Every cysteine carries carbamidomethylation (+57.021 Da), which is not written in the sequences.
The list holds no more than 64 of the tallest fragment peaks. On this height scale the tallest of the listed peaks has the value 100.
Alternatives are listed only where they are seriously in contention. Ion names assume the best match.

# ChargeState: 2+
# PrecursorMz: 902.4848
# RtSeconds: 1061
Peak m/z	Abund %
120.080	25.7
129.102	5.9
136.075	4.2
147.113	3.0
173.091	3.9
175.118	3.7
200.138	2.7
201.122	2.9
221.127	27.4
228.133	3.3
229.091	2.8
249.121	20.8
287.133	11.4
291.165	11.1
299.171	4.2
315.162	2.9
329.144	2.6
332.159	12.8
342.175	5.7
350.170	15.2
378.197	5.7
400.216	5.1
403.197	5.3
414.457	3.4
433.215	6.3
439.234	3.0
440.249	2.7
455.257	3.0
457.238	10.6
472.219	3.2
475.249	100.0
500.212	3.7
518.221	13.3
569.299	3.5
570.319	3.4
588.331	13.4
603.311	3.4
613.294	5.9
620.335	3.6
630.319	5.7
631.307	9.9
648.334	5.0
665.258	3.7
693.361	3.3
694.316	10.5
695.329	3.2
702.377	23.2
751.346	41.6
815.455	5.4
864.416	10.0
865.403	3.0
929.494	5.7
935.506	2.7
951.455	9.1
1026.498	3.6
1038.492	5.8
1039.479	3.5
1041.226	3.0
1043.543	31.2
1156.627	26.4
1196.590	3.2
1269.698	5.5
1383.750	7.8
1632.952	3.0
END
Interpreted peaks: 147.113 = y(1) | 291.165 = y(3) | 378.197 = y(4) | 475.249 = y(5) | 588.331 = y(6) | 702.377 = y(7) | 815.455 = y(8) | 929.494 = y(9) | 1043.543 = y(10) | 1156.627 = y(11) | 1269.698 = y(12) | 1383.750 = y(13) | 249.121 = b(2) | 350.170 = b(3) | 648.334 = b(6) | 129.102 = y(1)-H2O | 457.238 = y(5)-H2O | 570.319 = y(6)-H2O | 332.159 = b(3)-H2O | 403.197 = b(4)-H2O | 518.221 = b(5)-NH3 | 630.319 = b(6)-H2O | 631.307 = b(6)-NH3 | 221.127 = a(2) | 620.335 = a(6) | 173.091 = internal TA | 200.138 = internal NL-CO | 228.133 = internal NL | 229.091 = internal NN | 287.133 = internal TAN | 299.171 = internal ANL | 329.144 = internal PSGS | 342.175 = internal INN | 400.216 = internal TANL | 455.257 = internal NLIN | 120.080 = imm. F
Putative IDs:
1. TFTANLINNINLPSGSK (0.99)
Chemical formula: C79H130N22O26 | Theoretical neutral mass: 1802.9527 Da | Precursor error: +1.3 ppm | Protein: Uncharacterized protein (DDB_G0290959, Q54FB1) | Residues: 174-190 | Organism: Dictyostelium discoideum | Neutral mass: 1802.955 Da

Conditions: The study covers Dictyostelium discoideum and Salmonella enterica subsp. enterica serovar Typhimurium str. 14028S. Protease used: trypsin. The instrument was Q Exactive, and the fragmentation method was HCD.